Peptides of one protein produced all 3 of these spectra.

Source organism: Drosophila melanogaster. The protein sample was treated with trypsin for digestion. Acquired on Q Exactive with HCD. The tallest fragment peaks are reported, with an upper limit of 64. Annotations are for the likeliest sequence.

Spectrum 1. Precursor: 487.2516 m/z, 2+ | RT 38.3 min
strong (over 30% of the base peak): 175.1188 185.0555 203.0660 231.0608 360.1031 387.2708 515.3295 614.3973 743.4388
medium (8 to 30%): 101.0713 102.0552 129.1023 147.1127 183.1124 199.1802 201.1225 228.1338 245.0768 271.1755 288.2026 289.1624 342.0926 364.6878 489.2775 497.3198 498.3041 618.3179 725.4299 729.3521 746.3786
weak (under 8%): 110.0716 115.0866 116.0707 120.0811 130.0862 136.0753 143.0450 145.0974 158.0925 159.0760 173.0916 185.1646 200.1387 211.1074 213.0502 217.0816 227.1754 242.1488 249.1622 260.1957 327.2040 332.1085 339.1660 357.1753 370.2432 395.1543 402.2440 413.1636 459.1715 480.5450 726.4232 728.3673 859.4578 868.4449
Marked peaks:
  515.3295 y4
  231.0608 b2
  614.3973 y5
  175.1188 y1
  360.1031 b3
  203.0660 a2
  387.2708 y3
  743.4388 y6
  102.0552 Imm-E
  288.2026 y2
  498.3041 y4-NH3
  101.0713 Imm-Q
  228.1338 int. VQ
  342.0926 b3-H2O
  271.1755 y2-NH3
  245.0768 int. DE
  497.3198 y4-H2O
  725.4299 y6-H2O
  332.1085 a3
  339.1660 int. EVQ-H2O
  200.1387 int. VQ-CO
  158.0925 y1-NH3
  213.0502 b2-H2O
  459.1715 b4
  327.2040 int. VQV
  217.0816 int. DE-CO
  357.1753 int. EVQ
  370.2432 y3-NH3
Assignment: DDEVQVIR (very strong, 99%)

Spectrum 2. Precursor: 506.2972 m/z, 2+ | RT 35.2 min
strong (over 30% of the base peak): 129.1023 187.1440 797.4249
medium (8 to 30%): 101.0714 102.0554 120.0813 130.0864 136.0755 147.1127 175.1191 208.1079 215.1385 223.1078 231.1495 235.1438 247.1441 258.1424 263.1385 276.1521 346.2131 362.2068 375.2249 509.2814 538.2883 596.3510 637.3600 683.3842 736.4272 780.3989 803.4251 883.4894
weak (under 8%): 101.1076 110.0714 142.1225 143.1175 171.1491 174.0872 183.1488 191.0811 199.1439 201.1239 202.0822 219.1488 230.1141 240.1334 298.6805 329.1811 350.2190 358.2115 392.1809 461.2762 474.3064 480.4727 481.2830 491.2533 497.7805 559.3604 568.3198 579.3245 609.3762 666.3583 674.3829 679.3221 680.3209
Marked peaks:
  129.1023 y1-H2O
  736.4272 b6
  147.1127 y1
  883.4894 y7
  637.3600 b5
  362.2068 int. VVY
  538.2883 y4
  130.0864 y1-NH3
  375.2249 y3
  258.1424 y2-H2O
  276.1521 y2
  120.0813 Imm-F
  136.0755 Imm-Y
  346.2131 int. FVV
  102.0554 Imm-E
  474.3064 b4
  497.7805 precursor-NH3^2
  101.1076 a1
  392.1809 int. YVE
  358.2115 b3-NH3
  461.2762 int. VVYV
  609.3762 a5
Assignment: KFVVYVEK (very strong, 99%)

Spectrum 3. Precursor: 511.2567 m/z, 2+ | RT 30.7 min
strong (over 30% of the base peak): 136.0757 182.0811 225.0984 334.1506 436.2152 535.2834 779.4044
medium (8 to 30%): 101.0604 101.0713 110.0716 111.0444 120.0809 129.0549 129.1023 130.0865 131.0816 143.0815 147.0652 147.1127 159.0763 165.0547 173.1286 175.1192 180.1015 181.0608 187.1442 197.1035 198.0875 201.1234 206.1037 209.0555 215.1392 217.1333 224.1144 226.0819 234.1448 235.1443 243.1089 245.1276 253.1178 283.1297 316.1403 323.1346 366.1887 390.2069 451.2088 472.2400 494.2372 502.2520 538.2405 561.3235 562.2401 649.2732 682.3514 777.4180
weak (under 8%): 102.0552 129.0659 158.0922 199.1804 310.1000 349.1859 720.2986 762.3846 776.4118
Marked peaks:
  779.4044 y7
  436.2152 y4
  535.2834 y5
  225.0984 b2-H2O
  682.3514 y6
  175.1192 y1
  245.1276 y2-NH3
  226.0819 b2-NH3
  101.0713 a1
  243.1089 b2
  390.2069 y7^2
  323.1346 b3-NH3
  120.0809 Imm-F
  502.2520 precursor-H2O^2
  349.1859 y3
  762.3846 y7-NH3
  158.0922 y1-NH3
Assignment: QNPFVSSSR (very strong, 99%)

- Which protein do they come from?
  GEO07453p1 (RpL26, Q9VVU2).

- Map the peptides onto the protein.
  QNPFVSSSR (3-11), DDEVQVIR (52-59), KFVVYVEK (77-84).

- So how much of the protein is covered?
  Together they cover 25 out of 149 residues (17%).